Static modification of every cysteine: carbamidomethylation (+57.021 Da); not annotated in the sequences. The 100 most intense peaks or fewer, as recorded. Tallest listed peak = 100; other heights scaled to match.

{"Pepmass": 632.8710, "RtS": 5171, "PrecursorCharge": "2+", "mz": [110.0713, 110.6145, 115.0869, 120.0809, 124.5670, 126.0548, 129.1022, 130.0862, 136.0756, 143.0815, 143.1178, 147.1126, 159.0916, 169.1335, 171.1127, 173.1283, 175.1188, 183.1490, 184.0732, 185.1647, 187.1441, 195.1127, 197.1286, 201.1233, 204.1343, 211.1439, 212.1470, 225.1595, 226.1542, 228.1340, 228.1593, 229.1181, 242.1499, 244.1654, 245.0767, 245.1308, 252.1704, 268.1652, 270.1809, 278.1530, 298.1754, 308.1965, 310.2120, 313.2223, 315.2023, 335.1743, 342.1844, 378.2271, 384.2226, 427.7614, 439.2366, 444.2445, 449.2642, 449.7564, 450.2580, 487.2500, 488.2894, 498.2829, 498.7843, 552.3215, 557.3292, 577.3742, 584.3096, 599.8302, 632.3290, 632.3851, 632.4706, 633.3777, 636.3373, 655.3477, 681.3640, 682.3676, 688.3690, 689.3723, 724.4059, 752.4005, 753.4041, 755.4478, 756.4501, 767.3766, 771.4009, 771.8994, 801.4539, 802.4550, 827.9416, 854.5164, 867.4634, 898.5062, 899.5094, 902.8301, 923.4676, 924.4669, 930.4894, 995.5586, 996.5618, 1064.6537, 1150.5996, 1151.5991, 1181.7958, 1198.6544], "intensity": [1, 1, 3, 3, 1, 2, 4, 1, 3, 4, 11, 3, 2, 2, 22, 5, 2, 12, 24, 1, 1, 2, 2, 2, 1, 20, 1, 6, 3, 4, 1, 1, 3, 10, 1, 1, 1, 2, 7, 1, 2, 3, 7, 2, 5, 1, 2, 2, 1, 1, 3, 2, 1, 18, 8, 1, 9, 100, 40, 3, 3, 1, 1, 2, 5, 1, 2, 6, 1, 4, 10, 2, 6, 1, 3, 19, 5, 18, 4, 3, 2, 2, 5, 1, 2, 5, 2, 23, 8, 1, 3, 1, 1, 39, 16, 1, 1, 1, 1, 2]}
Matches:
1) GLVPPLMLEAPK 0.99
Molecular formula: C59H101N13O15S
Calculated mass: 1263.7261 Da
Precursor mass error: +1.1 ppm
Intensity explained: 69%
Protein match: Organic acid transporter (A0A0F7SQ92)
Residues: 75-86
Observed mass: 1263.727 Da
Ion assignments: 498.2829 is y9++; 498.7843 is y9++ M+1; 995.5586 is y9; 898.5062 is y8; 171.1127 is b2; 211.1439 is internal-PL; 449.7564 is y8++; 996.5618 is y9 M+1; 183.1490 is internal-PL-CO; 143.1178 is a2; 244.1654 is y2; 681.3640 is internal-PPLMLE; 450.2580 is y8++ M+1; 899.5094 is y8 M+1; 310.2120 is internal-LVP; 270.1809 is b3; 688.3690 is y6; 315.2023 is y3; 801.4539 is y7; 129.1022 is y1-H2O; 655.3477 is internal-PLMLEA; 226.1542 is y2-H2O; 147.1126 is y1; 439.2366 is internal-PPLM; 552.3215 is internal-PPLML; 557.3292 is y5; 308.1965 is internal-PPL; 169.1335 is internal-VP-CO; 682.3676 is internal-PPLMLE M+1; 298.1754 is y3-NH3; 197.1286 is internal-VP; 444.2445 is y4; 195.1127 is internal-PP; 342.1844 is internal-PLM; 802.4550 is y7 M+1; 584.3096 is internal-PLMLE; 689.3723 is y6 M+1; 577.3742 is b6; 252.1704 is b3-H2O; 245.1308 is internal-LM; 130.0862 is y1-NH3; 212.1470 is internal-PL M+1

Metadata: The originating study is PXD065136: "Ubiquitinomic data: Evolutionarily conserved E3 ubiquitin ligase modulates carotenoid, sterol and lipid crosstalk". Sample origin: Phaffia rhodozyma. Experimental condition: strain: CBS 6938; material: cells; time: 12 h culture; extract: K-ε-GG ubiquitin remnant peptide enrichment. Proteolysis was carried out with trypsin. Acquisition: HCD on Q Exactive HF-X.